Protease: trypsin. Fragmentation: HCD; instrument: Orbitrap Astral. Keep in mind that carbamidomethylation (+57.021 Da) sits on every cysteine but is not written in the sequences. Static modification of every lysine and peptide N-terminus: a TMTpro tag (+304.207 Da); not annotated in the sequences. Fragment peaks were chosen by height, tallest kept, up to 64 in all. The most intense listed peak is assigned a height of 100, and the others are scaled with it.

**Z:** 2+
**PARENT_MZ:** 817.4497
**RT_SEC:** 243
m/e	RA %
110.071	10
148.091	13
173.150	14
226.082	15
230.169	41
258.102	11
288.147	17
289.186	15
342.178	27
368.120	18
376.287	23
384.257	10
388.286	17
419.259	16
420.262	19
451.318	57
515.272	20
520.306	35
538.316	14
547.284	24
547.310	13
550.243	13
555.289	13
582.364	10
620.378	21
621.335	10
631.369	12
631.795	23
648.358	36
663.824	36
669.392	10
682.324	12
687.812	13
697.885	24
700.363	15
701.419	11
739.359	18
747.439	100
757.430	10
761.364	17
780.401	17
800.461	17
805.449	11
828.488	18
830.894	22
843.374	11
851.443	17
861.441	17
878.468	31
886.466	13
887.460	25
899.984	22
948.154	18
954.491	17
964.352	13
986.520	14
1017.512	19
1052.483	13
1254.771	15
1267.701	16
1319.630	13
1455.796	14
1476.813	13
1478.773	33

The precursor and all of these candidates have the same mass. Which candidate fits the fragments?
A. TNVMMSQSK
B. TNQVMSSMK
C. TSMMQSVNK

B, that is, TNQVMSSMK. How many b and y ions does each candidate match? 2 for A, 9 for B and 1 for C.

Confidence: firm, 98%
Annotation:
ion	m/z
int(NQV)	342.178
y1	451.318
b2	520.306
y2	582.364
a3	620.378
b3	648.358
y3	669.392
b4	747.439
b5-NH3	861.441
b5	878.468
y5	887.460
y6	986.520